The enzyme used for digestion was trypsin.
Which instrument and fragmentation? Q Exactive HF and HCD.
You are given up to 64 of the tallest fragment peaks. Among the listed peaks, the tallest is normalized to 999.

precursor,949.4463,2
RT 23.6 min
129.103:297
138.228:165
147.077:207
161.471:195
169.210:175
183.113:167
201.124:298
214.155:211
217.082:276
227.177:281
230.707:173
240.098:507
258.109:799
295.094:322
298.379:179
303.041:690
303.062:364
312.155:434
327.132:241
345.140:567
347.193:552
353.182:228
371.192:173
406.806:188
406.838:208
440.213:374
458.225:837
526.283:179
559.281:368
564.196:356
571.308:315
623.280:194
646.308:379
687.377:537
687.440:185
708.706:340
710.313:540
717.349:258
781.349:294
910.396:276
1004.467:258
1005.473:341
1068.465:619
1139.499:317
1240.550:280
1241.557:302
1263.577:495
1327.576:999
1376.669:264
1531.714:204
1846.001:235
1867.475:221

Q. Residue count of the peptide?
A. Length: 19 residues.

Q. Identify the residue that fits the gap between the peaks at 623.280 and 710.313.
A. It works out to 87.033, which fits serine (S) (residue mass 87.032).

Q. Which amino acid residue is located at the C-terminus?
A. Lysine, i.e. K.

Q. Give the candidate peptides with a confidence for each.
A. LSEQISTAGTEASGTGNM[+15.9949]K
Probability: 0.99

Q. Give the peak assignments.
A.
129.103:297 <y1-18>
138.228:165 <unknown>
147.077:207 <unknown>
161.471:195 <unknown>
169.210:175 <unknown>
183.113:167 <b2-18>
201.124:298 <b2>
214.155:211 <unknown>
217.082:276 <unknown>
227.177:281 <unknown>
230.707:173 <unknown>
240.098:507 <unknown>
258.109:799 <unknown>
295.094:322 <unknown>
298.379:179 <unknown>
303.041:690 <unknown>
303.062:364 <unknown>
312.155:434 <b3-18>
327.132:241 <SEQ-18 internal>
345.140:567 <SEQ internal>
347.193:552 <unknown>
353.182:228 <EQI-18 internal>
371.192:173 <EQI internal>
406.806:188 <unknown>
406.838:208 <unknown>
440.213:374 <b4-18>
458.225:837 <b4>
526.283:179 <unknown>
559.281:368 <y6-64>
564.196:356 <unknown>
571.308:315 <b5>
623.280:194 <y6>
646.308:379 <unknown>
687.377:537 <unknown>
687.440:185 <unknown>
708.706:340 <unknown>
710.313:540 <y7>
717.349:258 <y8-64>
781.349:294 <y8>
910.396:276 <y9>
1004.467:258 <y11-64>
1005.473:341 <unknown>
1068.465:619 <y11>
1139.499:317 <y12>
1240.550:280 <y13>
1241.557:302 <y13 M+1>
1263.577:495 <y14-64>
1327.576:999 <y14>
1376.669:264 <y15-64>
1531.714:204 <unknown>
1846.001:235 <unknown>
1867.475:221 <unknown>

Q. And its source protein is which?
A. Glycogen phosphorylase, liver form (PYGL, P06737), residues 663 to 681; number of other genes with the same peptide: 2.

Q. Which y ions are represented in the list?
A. y6, y7, y8, y9, y11, y12, y13 and y14.

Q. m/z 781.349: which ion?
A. m/z 781.349 corresponds to y8, i.e. the last 8 residues (ASGTGNMK), charge 1+.

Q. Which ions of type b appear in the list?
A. b2, b4 and b5.